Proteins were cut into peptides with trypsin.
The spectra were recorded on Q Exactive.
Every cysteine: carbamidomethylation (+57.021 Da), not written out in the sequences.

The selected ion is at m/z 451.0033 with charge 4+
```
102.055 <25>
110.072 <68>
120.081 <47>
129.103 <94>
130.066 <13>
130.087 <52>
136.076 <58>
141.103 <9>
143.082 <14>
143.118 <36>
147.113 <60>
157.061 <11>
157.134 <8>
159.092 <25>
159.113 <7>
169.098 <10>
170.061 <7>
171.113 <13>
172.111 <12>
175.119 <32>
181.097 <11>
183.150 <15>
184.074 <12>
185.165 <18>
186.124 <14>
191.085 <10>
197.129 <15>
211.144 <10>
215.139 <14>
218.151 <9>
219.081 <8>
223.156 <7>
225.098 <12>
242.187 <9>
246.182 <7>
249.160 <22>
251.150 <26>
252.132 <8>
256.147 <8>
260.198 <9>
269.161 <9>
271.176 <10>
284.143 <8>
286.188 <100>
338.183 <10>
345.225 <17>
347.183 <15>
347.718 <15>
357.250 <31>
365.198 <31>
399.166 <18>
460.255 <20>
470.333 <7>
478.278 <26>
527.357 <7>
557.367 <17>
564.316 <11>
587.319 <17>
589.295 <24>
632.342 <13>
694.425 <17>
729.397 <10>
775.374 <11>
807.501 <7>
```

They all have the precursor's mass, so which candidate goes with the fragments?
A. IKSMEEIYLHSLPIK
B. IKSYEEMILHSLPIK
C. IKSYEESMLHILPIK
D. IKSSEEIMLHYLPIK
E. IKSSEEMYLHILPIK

A; IKSMEEIYLHSLPIK. b and y ions matched in the spectrum: 11 for A, 9 for B, 5 for C, 5 for D and 5 for E.

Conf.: 99%
Annotated peaks: 102.055 Imm-E, 110.072 Imm-H, 129.103 y_1-H2O, 130.087 y_1-NH3, 136.076 Imm-Y, 147.113 y_1, 242.187 b_2, 260.198 y_2, 338.183 LHS internal, 347.718 y_6^2, 357.250 y_3, 460.255 b_4, 470.333 y_4, 557.367 y_5, 589.295 b_5, 694.425 y_6, 807.501 y_7